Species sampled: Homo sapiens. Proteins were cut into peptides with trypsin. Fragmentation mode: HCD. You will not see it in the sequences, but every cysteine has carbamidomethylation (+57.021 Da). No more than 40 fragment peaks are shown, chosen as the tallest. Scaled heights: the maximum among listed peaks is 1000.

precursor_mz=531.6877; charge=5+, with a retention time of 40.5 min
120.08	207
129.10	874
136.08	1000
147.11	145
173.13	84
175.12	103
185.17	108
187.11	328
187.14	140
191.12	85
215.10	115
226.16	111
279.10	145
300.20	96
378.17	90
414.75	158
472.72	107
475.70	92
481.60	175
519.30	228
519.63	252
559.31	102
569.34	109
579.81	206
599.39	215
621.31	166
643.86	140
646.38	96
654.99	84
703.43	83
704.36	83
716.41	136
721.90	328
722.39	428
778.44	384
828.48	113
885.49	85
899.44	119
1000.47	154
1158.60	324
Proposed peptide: VKETTYYDVLGVKPN[Deamidated]ATQEELKK (prob. 0.50); else VKETTYYDVLGVKPNATQ[Deamidated]EELKK (prob. 0.40)
Too few site-determining ions to place the modification firmly.
Peak assignments for the leading candidate: 129.10 y1-H2O; 136.08 Y immonium; 147.11 y1; 187.11 internal-DV-CO; 215.10 internal-DV; 226.16 internal-KP; 279.10 internal-YD; 378.17 internal-YDV; 481.60 y13 3+; 519.30 y14 3+; 519.63 y14 3+ 13C; 559.31 b5; 579.81 y10 2+; 643.86 y11 2+; 646.38 y5; 721.90 y13 2+; 722.39 y13 2+ 13C; 778.44 y14 2+; 885.49 y16 2+; 1000.47 b8; 1158.60 y10